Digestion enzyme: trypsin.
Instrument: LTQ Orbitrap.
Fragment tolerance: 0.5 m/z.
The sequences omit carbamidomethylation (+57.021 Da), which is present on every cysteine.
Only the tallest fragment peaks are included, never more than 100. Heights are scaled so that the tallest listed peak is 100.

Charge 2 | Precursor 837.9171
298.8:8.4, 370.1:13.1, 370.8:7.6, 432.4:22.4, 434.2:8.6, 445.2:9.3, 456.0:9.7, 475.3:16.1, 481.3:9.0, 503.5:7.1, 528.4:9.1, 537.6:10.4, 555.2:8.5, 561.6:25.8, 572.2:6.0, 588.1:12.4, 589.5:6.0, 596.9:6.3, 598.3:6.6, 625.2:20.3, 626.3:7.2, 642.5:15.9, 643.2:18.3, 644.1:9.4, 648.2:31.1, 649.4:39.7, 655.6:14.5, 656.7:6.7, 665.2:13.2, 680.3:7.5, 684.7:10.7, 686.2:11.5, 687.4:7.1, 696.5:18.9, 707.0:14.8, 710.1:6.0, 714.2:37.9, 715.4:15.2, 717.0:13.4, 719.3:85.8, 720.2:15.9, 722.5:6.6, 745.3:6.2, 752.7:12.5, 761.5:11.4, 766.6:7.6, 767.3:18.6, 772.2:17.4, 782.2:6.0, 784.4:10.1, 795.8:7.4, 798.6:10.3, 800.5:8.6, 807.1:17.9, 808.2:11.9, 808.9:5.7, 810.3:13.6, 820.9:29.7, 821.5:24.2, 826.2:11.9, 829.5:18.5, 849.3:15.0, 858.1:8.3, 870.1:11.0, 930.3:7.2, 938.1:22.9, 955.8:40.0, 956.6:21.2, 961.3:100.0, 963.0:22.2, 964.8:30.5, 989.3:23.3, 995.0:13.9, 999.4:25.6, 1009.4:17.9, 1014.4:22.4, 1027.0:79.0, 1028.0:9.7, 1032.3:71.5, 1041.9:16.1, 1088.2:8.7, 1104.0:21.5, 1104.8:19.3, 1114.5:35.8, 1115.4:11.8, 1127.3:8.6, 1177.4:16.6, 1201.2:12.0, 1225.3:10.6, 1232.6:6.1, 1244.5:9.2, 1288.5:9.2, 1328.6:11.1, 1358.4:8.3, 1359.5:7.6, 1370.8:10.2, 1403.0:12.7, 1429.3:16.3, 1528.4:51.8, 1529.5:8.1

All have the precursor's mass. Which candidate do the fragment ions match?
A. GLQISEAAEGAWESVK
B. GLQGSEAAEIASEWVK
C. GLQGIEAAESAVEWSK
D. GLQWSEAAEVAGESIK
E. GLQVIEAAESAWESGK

Best fit: B

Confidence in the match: firm
Ion assignments: y3 at 432.4, y8++ at 481.3, b6-NH3 at 555.2, b6 at 572.2, b7-H2O at 625.2, b7 at 643.2, b7 M+1 at 644.1, y5 at 648.2, b8 at 714.2, b8 M+1 at 715.4, y6 at 719.3, y6 M+1 at 720.2, b9-NH3 at 826.2, y8 at 961.3, b11-H2O at 1009.4, y9-H2O at 1014.4, y9 at 1032.3, b12 at 1114.5, b12 M+1 at 1115.4, y11 at 1232.6, b15 at 1528.4, b15 M+1 at 1529.5